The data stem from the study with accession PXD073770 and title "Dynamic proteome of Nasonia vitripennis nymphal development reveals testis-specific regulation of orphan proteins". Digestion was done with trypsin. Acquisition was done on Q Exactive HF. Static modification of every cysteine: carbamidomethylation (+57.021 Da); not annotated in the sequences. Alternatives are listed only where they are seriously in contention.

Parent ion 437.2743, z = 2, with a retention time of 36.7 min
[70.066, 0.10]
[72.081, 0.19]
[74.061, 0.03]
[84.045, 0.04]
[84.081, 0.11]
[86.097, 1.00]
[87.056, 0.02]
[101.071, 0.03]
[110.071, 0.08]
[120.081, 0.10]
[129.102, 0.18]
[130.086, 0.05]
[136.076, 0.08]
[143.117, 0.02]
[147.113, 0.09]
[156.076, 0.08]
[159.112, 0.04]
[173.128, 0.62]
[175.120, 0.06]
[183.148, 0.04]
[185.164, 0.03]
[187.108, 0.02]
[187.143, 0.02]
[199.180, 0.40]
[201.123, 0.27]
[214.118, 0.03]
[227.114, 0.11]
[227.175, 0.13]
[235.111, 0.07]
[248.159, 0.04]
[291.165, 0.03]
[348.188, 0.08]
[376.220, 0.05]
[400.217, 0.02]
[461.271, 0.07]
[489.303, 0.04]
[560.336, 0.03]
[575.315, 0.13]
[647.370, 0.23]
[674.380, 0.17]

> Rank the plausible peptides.
ILSALGATK
Probability correct: 99%

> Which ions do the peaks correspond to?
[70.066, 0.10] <n/a>
[72.081, 0.19] <n/a>
[74.061, 0.03] <imm T>
[84.045, 0.04] <n/a>
[84.081, 0.11] <imm K-NH3>
[86.097, 1.00] <imm L/I>
[87.056, 0.02] <n/a>
[101.071, 0.03] <n/a>
[110.071, 0.08] <n/a>
[120.081, 0.10] <n/a>
[129.102, 0.18] <y_1-H2O>
[130.086, 0.05] <y_1-NH3>
[136.076, 0.08] <n/a>
[143.117, 0.02] <n/a>
[147.113, 0.09] <y_1>
[156.076, 0.08] <n/a>
[159.112, 0.04] <n/a>
[173.128, 0.62] <internal LS-CO>
[175.120, 0.06] <n/a>
[183.148, 0.04] <n/a>
[185.164, 0.03] <n/a>
[187.108, 0.02] <n/a>
[187.143, 0.02] <n/a>
[199.180, 0.40] <a_2>
[201.123, 0.27] <internal LS>
[214.118, 0.03] <n/a>
[227.114, 0.11] <n/a>
[227.175, 0.13] <b_2>
[235.111, 0.07] <n/a>
[248.159, 0.04] <y_2>
[291.165, 0.03] <n/a>
[348.188, 0.08] <n/a>
[376.220, 0.05] <y_4>
[400.217, 0.02] <n/a>
[461.271, 0.07] <n/a>
[489.303, 0.04] <y_5>
[560.336, 0.03] <y_6>
[575.315, 0.13] <n/a>
[647.370, 0.23] <y_7>
[674.380, 0.17] <n/a>

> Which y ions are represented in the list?
y1, y2, y4, y5, y6 and y7.

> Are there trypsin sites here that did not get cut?
Missed cleavages: none.